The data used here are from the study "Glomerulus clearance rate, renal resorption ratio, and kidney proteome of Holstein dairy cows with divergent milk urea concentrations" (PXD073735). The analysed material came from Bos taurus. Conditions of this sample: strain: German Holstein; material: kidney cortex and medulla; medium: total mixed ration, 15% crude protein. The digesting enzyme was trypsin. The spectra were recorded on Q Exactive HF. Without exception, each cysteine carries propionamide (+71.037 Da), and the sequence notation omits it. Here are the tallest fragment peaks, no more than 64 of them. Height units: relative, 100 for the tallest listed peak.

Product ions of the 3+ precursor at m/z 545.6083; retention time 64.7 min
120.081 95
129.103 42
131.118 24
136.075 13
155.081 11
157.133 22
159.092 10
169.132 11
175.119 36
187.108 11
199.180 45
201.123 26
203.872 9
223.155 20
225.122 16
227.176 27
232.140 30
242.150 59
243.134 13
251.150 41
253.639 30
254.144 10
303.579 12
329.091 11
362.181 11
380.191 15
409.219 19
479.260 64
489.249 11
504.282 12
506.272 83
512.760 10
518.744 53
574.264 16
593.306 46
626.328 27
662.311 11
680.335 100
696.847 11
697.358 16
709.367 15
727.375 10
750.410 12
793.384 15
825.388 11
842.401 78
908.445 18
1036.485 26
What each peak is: 175.119: y1+ +R, 409.219: y3+ +FS, 506.272: y4+ +P, 253.639: y4++, 593.306: y5+ +S, 680.335: y6+ +S, 908.445: y8+ +DL, 251.150: b2+ +HI, 380.191: b3+ +E, 479.260: b4+ +V, 626.328: b5+ +F, 727.375: b6+ +T, 842.401: b7+ +D, 489.249: y4-NH3+, 362.181: b3-H2O+, 709.367: b6-H2O+, 512.760: b9-H2O++, 223.155: a2+, 201.123: internal LS, 225.122: internal IE-H2O, 243.134: internal IE, 120.081: immonium F
Call: HIEVFTDLSSPFSR
Confidence in the match: near certain
Could also be: none found
Mods: none; Precursor mass error: -4.2 ppm; Protein: X-ray repair cross-complementing protein 5 (XRCC5, A0AAA9T9H6); Protein positions: 131-144; Protein's organism: Bos taurus; Order taken from the database: H1-I2, F12-S13